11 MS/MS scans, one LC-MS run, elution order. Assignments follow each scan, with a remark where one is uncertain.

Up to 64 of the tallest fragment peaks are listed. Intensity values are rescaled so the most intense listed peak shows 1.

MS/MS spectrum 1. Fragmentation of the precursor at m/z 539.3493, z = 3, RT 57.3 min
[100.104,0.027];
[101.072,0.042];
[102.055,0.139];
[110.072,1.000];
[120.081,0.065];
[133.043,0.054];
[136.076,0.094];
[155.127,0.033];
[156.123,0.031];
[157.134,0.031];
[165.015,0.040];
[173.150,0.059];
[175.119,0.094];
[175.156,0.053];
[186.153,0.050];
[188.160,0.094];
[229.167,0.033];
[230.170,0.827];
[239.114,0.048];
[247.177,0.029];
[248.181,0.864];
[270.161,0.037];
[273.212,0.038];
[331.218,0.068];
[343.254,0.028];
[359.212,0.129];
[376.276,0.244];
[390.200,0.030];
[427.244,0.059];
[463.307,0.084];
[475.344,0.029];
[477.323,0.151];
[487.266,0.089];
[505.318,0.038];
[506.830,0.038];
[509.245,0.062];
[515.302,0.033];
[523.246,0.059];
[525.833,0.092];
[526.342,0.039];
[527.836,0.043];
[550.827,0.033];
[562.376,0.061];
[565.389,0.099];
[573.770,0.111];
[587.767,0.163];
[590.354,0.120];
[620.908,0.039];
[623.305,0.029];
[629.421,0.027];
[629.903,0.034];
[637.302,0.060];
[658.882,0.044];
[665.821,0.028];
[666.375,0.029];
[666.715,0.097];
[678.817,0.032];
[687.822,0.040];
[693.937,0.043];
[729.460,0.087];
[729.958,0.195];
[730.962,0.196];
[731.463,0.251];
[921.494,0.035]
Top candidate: (tmt)-EQPLK(tmt)VSK(tmt) 0.75
Peak identities:
376.276 y1+
463.307 y2+
562.376 y3+
565.389 y6++
629.421 y7++
359.212 b1+
487.266 b2+
527.836 b5++
620.908 y7-NH3++
331.218 a1+
101.072 imm. Q
102.055 imm. E
230.170 whole tag

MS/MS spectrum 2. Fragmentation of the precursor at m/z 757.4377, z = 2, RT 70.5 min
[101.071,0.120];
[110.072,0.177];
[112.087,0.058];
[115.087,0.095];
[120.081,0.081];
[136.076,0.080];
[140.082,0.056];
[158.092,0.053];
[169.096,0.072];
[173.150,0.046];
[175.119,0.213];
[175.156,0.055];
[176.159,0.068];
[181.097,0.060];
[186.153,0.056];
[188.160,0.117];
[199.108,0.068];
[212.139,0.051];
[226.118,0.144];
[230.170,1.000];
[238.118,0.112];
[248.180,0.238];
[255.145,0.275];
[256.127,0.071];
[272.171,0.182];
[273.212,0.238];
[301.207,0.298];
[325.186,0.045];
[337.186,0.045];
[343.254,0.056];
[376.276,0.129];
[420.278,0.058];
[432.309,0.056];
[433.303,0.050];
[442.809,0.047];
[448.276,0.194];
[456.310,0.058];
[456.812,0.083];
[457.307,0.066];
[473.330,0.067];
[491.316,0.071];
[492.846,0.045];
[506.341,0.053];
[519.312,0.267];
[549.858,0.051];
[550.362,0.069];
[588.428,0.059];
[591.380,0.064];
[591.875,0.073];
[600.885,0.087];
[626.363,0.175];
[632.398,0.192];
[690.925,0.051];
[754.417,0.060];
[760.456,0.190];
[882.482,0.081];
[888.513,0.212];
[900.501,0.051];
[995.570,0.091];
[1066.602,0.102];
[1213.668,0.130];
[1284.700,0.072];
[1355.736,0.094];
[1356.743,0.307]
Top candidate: (tmt)-AFALQQPASVPR 0.99
Peak identities:
175.119 y1+
272.171 y2+
626.363 y6+
754.417 y7+
882.482 y8+
995.570 y9+
1066.602 y10+
1213.668 y11+
301.207 b1+
448.276 b2+
519.312 b3+
632.398 b4+
760.456 b5+
888.513 b6+
158.092 y1-NH3+
255.145 y2-NH3+
273.212 a1+
420.278 a2+
491.316 a3+
169.096 int(PA)
226.118 int(QP)
238.118 int(PAS-H2O)
256.127 int(PAS)
101.071 imm. Q
112.087 imm. R-NH3
120.081 imm. F
230.170 whole tag

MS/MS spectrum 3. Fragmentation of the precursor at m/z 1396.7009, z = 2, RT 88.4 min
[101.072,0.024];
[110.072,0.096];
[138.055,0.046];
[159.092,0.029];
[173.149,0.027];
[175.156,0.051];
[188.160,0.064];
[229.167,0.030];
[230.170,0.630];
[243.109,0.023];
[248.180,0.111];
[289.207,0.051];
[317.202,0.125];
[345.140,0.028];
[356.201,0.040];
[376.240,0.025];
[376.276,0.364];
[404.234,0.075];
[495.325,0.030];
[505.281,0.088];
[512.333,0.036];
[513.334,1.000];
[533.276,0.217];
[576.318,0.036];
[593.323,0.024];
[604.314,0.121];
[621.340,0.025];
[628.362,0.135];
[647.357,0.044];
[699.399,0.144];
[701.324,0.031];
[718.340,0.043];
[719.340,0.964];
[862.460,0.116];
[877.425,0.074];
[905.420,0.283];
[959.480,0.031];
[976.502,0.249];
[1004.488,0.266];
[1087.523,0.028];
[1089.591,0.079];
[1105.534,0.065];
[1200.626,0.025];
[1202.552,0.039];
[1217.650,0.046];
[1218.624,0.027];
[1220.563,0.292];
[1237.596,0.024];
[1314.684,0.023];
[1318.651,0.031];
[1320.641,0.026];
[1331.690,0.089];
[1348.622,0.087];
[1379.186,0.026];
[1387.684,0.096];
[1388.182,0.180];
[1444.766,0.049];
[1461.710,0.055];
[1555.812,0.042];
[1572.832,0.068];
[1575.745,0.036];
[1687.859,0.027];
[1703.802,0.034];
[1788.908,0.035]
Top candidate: (tmt)-SSEADWVTDQLNQINYADHK(tmt) 0.99
Peak identities:
376.276 y1+
513.334 y2+
628.362 y3+
699.399 y4+
862.460 y5+
976.502 y6+
1089.591 y7+
1217.650 y8+
1331.690 y9+
1444.766 y10+
1572.832 y11+
1687.859 y12+
1788.908 y13+
317.202 b1+
404.234 b2+
533.276 b3+
604.314 b4+
719.340 b5+
905.420 b6+
1004.488 b7+
1105.534 b8+
1220.563 b9+
1348.622 b10+
1461.710 b11+
1575.745 b12+
1703.802 b13+
495.325 y2-H2O+
959.480 y6-NH3+
1200.626 y8-NH3+
1555.812 y11-NH3+
701.324 b5-H2O+
1087.523 b8-H2O+
1202.552 b9-H2O+
289.207 a1+
376.240 a2+
505.281 a3+
576.318 a4+
877.425 a6+
1387.684 precursor-H2O++
1388.182 precursor-NH3++
243.109 int(NQ)
345.140 int(TDQ)
101.072 imm. Q
110.072 imm. H
159.092 imm. W
230.170 whole tag

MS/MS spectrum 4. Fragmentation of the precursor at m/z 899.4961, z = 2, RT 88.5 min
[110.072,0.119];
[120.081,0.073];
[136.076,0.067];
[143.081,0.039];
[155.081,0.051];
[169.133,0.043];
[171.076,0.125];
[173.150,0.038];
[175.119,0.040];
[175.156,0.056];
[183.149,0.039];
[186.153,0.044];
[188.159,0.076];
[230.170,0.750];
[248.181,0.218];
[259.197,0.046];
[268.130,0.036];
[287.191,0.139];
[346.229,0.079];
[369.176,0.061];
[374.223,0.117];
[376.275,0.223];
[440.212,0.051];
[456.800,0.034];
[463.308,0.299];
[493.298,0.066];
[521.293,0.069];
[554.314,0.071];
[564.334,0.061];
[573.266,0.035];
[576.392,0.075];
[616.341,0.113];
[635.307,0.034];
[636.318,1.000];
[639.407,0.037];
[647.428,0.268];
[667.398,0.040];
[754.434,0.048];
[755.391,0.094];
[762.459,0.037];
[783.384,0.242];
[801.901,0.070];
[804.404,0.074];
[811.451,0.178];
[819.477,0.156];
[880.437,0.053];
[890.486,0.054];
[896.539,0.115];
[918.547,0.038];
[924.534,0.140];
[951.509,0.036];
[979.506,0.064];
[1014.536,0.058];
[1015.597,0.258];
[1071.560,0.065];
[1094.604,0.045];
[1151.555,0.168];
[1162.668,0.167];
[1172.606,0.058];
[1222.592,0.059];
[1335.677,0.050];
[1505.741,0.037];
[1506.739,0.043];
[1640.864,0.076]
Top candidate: (tmt)-GSFDFPVGDAISK(tmt) 0.99
Peak identities:
376.275 y1+
463.308 y2+
576.392 y3+
647.428 y4+
762.459 y5+
819.477 y6+
918.547 y7+
1015.597 y8+
1162.668 y9+
287.191 b1+
374.223 b2+
521.293 b3+
636.318 b4+
783.384 b5+
880.437 b6+
979.506 b7+
1151.555 b9+
1222.592 b10+
1335.677 b11+
259.197 a1+
346.229 a2+
493.298 a3+
755.391 a5+
951.509 a7+
890.486 precursor-H2O++
369.176 int(PVGD)
440.212 int(PVGDA)
120.081 imm. F
230.170 whole tag

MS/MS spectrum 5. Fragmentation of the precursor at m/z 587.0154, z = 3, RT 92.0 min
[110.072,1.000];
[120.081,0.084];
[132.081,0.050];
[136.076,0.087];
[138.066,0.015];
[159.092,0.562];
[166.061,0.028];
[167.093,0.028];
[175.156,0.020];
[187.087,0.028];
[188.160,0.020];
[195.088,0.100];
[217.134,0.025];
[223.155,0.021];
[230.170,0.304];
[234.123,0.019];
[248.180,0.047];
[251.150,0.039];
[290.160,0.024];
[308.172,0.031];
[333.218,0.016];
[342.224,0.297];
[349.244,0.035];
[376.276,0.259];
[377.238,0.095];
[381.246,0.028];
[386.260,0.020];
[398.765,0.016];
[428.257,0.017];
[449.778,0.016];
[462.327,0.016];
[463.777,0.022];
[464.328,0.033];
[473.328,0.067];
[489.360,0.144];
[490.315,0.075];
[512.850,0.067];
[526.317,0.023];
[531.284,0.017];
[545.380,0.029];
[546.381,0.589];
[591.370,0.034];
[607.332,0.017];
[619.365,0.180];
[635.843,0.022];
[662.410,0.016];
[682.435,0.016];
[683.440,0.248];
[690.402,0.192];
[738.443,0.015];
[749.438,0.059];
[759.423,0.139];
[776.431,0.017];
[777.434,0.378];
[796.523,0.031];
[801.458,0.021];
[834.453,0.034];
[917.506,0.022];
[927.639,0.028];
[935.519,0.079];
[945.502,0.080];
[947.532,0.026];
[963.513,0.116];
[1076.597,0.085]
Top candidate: (tmt)-FLEASWLHGLK(tmt) 0.99
Peak identities:
376.276 y1+
489.360 y2+
546.381 y3+
683.440 y4+
342.224 y4++
796.523 y5+
398.765 y5++
377.238 b1+
619.365 b3+
690.402 b4+
777.434 b5+
963.513 b6+
1076.597 b7+
607.332 b8++
635.843 b9++
526.317 y7-H2O++
759.423 b5-H2O+
945.502 b6-H2O+
349.244 a1+
462.327 a2+
591.370 a3+
662.410 a4+
749.438 a5+
935.519 a6+
167.093 int(HG-CO)
195.088 int(HG)
223.155 int(LH-CO)
251.150 int(LH)
308.172 int(LHG)
110.072 imm. H
120.081 imm. F
159.092 imm. W
230.170 whole tag

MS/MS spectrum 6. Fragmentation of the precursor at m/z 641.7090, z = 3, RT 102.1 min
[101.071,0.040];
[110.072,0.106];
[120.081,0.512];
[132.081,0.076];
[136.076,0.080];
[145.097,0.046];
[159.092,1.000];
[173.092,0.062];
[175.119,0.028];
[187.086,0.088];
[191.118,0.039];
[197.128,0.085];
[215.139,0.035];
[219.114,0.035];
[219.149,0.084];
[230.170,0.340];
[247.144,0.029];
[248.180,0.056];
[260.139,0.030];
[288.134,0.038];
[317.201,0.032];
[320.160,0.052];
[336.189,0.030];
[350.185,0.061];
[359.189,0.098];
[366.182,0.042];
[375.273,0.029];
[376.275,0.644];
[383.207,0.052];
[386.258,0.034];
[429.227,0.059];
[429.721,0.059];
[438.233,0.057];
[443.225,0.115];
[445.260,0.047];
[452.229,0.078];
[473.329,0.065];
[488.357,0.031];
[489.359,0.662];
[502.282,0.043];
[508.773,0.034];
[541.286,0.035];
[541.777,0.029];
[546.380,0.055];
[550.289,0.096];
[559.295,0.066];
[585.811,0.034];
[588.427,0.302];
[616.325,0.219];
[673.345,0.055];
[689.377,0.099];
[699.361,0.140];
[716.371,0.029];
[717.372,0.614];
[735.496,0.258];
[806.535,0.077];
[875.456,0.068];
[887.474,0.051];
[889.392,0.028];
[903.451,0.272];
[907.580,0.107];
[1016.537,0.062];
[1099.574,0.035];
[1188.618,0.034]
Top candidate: (tmt)-SQGNTWLTAFVLK(tmt) 0.99
Peak identities:
376.275 y1+
489.359 y2+
588.427 y3+
735.496 y4+
806.535 y5+
907.580 y6+
317.201 b1+
445.260 b2+
502.282 b3+
616.325 b4+
717.372 b5+
903.451 b6+
1016.537 b7+
1188.618 b9+
699.361 b5-H2O+
1099.574 b8-H2O+
689.377 a5+
875.456 a6+
145.097 int(TA-CO)
173.092 int(TA)
191.118 int(AF-CO)
197.128 int(LT-H2O)
215.139 int(LT)
219.114 int(AF)
219.149 int(FV-CO)
247.144 int(FV)
260.139 int(TW-CO)
288.134 int(TW)
320.160 int(TAF)
101.071 imm. Q
120.081 imm. F
159.092 imm. W
230.170 whole tag

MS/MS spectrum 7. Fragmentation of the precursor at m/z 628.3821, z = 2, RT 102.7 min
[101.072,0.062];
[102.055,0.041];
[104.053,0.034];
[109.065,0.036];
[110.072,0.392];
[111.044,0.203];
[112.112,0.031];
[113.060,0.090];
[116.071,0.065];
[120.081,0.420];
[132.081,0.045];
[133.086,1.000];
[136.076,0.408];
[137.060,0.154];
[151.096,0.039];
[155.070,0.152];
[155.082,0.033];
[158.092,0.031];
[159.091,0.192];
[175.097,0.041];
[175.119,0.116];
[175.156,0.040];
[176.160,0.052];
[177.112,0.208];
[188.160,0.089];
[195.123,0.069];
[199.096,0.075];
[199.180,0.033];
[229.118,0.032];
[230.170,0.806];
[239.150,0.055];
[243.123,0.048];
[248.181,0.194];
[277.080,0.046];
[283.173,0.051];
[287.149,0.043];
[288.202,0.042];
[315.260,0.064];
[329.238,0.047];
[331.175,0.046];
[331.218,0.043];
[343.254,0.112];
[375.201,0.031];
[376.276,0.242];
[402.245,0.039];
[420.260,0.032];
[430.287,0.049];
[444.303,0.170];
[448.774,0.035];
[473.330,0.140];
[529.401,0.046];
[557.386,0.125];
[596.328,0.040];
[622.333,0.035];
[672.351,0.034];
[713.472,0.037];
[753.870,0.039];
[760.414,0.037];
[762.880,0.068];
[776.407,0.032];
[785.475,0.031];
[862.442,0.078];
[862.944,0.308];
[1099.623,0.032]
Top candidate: unassigned

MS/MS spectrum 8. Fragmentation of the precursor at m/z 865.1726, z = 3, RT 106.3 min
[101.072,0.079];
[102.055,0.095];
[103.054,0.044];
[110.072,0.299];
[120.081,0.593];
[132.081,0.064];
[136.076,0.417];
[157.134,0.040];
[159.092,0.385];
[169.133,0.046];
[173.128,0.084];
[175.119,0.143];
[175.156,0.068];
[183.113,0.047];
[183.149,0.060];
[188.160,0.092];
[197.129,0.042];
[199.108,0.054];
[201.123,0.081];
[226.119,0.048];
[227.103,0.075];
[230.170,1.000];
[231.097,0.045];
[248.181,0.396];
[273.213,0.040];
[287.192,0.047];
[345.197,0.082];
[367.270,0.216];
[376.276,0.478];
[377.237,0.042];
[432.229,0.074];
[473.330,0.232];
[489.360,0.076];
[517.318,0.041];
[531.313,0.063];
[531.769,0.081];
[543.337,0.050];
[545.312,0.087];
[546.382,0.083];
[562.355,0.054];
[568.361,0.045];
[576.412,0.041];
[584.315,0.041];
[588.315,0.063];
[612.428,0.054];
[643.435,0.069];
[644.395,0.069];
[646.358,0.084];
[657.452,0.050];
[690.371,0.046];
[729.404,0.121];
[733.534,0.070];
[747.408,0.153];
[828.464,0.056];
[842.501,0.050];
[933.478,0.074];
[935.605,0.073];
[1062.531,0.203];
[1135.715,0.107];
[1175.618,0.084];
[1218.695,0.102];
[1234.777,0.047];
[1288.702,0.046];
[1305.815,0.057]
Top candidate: (tmt)-DSITTWEILAVSLSDK(tmt)K(tmt) 0.99
Peak identities:
376.276 y1+
733.534 y2+
367.270 y2++
1135.715 y6+
568.361 y6++
1234.777 y7+
1305.815 y8+
345.197 b1+
432.229 b2+
545.312 b3+
646.358 b4+
747.408 b5+
1062.531 b7+
1175.618 b8+
1288.702 b9+
729.404 b5-H2O+
517.318 a3+
102.055 imm. E
159.092 imm. W
230.170 whole tag

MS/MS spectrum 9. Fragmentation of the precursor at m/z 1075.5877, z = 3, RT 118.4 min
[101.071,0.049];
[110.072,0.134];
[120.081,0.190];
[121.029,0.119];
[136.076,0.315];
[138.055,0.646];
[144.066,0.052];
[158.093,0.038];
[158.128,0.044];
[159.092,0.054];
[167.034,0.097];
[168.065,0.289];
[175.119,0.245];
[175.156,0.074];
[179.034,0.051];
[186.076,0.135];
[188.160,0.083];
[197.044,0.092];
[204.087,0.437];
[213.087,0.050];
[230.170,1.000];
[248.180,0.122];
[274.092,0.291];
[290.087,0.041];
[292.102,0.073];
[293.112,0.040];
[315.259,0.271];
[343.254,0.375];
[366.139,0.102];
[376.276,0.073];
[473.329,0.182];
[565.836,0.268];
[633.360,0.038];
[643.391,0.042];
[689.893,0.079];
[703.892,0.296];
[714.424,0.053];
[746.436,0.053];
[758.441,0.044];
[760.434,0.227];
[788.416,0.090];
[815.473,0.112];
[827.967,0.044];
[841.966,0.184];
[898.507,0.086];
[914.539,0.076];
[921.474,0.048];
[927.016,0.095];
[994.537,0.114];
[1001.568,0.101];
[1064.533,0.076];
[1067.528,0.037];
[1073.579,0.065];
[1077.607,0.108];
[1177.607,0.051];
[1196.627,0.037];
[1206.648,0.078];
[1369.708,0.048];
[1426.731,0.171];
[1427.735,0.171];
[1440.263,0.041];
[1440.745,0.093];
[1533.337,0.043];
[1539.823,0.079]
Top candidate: (tmt)-NFPAVLAGSLYTMSSQLTLPASLC(cam)PK(tmt) 0.90
Peak identities:
376.276 y1+
473.329 y2+
633.360 y3+
1001.568 y7+
758.441 b5+
815.473 y5-H2O+
101.071 imm. Q
120.081 imm. F
136.076 imm. Y
230.170 whole tag

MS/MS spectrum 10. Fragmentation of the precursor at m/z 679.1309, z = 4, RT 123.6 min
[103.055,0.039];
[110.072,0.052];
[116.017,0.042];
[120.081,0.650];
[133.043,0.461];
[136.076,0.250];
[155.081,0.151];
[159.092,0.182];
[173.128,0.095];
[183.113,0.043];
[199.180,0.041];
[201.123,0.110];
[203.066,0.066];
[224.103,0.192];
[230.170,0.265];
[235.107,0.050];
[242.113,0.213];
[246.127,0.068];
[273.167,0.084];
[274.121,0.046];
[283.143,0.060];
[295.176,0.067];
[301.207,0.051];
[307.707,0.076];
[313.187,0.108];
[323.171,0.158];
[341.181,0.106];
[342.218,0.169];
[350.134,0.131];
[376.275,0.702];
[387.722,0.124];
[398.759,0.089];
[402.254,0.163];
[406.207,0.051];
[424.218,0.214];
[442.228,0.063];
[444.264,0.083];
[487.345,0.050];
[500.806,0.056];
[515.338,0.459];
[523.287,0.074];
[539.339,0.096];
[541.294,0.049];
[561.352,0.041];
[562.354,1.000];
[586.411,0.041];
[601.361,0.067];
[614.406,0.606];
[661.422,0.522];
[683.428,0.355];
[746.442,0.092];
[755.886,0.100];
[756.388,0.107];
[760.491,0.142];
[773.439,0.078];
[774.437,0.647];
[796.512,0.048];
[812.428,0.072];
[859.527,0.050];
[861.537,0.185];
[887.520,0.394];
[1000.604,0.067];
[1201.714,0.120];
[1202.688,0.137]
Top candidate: (tmt)-ATLVC(cam)LISDFYPGSVTVVWK(tmt) 0.99
Peak identities:
376.275 y1+
562.354 y2+
661.422 y3+
760.491 y4+
861.537 y5+
1201.714 y9+
601.361 y9++
301.207 b1+
402.254 b2+
515.338 b3+
614.406 b4+
774.437 b5+
887.520 b6+
1000.604 b7+
273.167 y2-NH3++
487.345 a3+
586.411 a4+
746.442 a5+
859.527 a6+
155.081 int(PG)
173.128 int(IS-CO)
183.113 int(IS-H2O)
201.123 int(IS)
203.066 int(SD)
224.103 int(PGS-H2O)
242.113 int(PGS)
246.127 int(C(cam)L-CO)
274.121 int(C(cam)L)
341.181 int(PGSV)
350.134 int(SDF)
442.228 int(PGSVT)
541.294 int(PGSVTV)
120.081 imm. F
133.043 imm. C(cam)
136.076 imm. Y
159.092 imm. W
230.170 whole tag

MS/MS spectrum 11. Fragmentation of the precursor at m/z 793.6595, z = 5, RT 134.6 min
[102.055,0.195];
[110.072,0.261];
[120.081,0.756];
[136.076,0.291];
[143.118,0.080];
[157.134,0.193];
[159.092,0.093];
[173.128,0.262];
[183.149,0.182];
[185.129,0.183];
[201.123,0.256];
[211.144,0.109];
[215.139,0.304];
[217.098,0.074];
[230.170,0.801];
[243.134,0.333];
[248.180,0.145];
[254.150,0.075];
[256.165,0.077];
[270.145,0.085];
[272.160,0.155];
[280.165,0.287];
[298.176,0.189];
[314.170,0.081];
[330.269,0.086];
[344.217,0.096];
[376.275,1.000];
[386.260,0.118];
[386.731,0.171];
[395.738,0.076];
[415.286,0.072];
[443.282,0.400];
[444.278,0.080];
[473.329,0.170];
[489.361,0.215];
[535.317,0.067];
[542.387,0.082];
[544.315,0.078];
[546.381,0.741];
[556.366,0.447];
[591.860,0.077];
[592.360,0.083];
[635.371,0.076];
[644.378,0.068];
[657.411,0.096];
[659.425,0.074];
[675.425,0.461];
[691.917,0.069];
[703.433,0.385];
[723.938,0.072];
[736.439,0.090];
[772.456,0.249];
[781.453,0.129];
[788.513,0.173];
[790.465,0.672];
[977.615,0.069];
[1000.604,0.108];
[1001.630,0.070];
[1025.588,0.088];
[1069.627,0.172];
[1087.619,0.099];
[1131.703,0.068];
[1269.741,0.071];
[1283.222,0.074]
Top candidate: (tmt)-NVIFSPLSISIALAFLSLGAHDHTVTEILEGLK(tmt) 0.90
Peak identities:
376.275 y1+
489.361 y2+
546.381 y3+
675.425 y4+
788.513 y5+
344.217 b1+
443.282 b2+
556.366 b3+
703.433 b4+
790.465 b5+
1000.604 b7+
657.411 y4-H2O+
772.456 b5-H2O+
1069.627 b8-H2O+
1269.741 b10-H2O+
415.286 a2+
157.134 int(IA-CO)
173.128 int(LS-CO)
183.149 int(PL-CO)
185.129 int(IA)
201.123 int(LS)
211.144 int(PL)
215.139 int(EI-CO)
243.134 int(EI)
254.150 int(SIA-H2O)
256.165 int(ALA)
272.160 int(SIA)
280.165 int(SPL-H2O)
298.176 int(SPL)
102.055 imm. E
110.072 imm. H
120.081 imm. F
230.170 whole tag

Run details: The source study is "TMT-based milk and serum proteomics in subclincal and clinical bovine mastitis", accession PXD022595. Material from Bos taurus was analysed. Experimental condition: material: serum. The peptides result from digestion with trypsin. Instrument: Q Exactive.